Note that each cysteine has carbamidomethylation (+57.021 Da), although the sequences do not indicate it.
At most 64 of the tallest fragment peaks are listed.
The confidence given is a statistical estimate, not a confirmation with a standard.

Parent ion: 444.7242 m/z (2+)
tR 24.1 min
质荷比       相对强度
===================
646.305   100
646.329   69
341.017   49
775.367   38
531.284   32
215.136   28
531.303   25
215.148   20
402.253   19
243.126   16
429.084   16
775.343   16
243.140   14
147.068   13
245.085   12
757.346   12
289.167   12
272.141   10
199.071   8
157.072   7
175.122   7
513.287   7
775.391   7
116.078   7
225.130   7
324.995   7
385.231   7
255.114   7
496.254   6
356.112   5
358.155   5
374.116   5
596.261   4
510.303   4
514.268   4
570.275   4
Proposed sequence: LEDELNR
Match confidence: 0.90
PTMs: none; Elemental formula: C36H61N11O15; Intensity explained: 50%
Labelled peaks:
m/z 646.31: y5
m/z 775.37: y6
m/z 531.28: y4
m/z 215.14: a2
m/z 402.25: y3
m/z 243.14: b2
m/z 757.35: y6-H2O
m/z 289.17: y2
m/z 272.14: y2-NH3
m/z 175.12: y1
m/z 513.29: y4-H2O
m/z 225.13: b2-H2O
m/z 385.23: y3-NH3
m/z 358.16: b3
m/z 514.27: y4-NH3

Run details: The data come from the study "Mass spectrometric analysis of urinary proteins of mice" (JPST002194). The sample material stems from Mus musculus. Recorded for this sample: material: urine. The protein sample was treated with trypsin for digestion. MS/MS acquired on TripleTOF 5600.